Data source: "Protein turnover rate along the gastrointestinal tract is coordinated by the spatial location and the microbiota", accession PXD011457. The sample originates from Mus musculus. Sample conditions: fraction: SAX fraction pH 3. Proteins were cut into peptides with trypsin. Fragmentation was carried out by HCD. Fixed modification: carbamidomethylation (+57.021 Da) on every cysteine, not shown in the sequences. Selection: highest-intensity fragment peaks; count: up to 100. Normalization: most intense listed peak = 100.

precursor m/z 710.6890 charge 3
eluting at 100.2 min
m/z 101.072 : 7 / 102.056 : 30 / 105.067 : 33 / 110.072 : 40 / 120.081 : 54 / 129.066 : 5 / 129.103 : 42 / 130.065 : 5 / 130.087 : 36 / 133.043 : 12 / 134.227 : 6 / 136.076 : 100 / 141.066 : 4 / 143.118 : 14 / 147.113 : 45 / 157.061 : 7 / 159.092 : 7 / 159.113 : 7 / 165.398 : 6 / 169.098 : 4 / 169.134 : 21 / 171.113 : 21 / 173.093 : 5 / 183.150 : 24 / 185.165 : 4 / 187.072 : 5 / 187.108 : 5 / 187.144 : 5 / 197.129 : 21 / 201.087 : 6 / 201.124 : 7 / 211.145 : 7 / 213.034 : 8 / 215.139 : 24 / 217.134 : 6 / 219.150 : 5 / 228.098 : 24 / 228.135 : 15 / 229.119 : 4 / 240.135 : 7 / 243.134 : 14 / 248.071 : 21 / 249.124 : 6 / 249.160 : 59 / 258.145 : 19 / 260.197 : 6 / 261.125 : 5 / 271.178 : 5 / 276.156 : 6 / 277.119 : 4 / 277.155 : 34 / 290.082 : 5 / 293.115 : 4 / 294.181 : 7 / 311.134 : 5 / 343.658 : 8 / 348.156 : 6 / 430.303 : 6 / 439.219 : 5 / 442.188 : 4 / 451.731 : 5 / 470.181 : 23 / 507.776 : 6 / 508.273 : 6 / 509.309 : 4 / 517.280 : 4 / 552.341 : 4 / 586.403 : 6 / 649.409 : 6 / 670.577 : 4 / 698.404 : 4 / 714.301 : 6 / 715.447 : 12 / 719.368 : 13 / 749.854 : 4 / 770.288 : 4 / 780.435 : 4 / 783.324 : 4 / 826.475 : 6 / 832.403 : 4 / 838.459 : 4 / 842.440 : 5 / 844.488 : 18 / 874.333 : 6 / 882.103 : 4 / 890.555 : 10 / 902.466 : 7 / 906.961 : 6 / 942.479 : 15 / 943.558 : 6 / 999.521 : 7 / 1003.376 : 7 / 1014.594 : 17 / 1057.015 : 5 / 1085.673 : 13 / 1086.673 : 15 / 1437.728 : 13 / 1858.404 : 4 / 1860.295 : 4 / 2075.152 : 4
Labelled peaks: 147.113 (y1); 260.197 (y2); 586.403 (y5); 715.447 (y6); 844.488 (y7); 943.558 (y8); 1014.594 (y9); 470.181 (b4); 714.301 (b6); 874.333 (b7); 1003.376 (b8); 129.103 (y1-H2O); 130.087 (y1-NH3); 826.475 (y7-H2O); 442.188 (a4); 102.056 (imm. E); 110.072 (imm. H); 120.081 (imm. F); 133.043 (imm. C(cam))
Top hit: HSMNPFCEIAVEEAVRLK - very strong, 99%
Calculated mass: 2129.0398 Da; Backbone bonds with an ion: 11 of 17; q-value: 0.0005; Observed mass: 2129.045 Da